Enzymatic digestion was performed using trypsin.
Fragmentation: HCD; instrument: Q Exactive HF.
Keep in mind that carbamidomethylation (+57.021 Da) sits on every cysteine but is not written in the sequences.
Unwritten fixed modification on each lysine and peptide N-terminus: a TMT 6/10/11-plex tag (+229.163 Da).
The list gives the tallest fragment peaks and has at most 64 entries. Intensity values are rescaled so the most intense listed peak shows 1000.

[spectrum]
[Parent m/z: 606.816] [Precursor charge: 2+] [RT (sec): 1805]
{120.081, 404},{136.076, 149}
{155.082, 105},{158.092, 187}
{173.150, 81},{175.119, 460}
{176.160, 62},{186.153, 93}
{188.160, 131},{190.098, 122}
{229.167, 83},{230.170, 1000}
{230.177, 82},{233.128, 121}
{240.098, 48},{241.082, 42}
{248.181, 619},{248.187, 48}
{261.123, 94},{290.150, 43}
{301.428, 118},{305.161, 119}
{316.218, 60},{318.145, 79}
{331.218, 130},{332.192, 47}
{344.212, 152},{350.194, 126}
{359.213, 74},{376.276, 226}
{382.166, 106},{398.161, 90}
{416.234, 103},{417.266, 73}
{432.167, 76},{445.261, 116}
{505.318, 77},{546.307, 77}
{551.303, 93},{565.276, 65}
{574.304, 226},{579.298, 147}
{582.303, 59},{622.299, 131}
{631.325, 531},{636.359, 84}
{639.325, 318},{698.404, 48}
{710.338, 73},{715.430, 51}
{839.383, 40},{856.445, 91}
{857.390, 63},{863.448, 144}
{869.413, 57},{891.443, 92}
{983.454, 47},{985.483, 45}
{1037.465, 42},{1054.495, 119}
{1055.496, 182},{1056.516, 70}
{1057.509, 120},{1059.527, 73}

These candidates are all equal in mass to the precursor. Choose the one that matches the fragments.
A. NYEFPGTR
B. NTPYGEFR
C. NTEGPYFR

C; NTEGPYFR.

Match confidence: 0.99
Annotation: 120.081 immonium F, 136.076 immonium Y, 158.092 y1-17, 175.119 y1, 230.170 cleaved tag, 305.161 y2-17, 316.218 a1, 318.145 int(GPY), 344.212 b1, 417.266 a2, 445.261 b2, 546.307 a3, 565.276 y4-17, 574.304 b3, 582.303 y4, 622.299 y5-17, 631.325 b4, 639.325 y5, 863.448 a6, 869.413 y7, 891.443 b6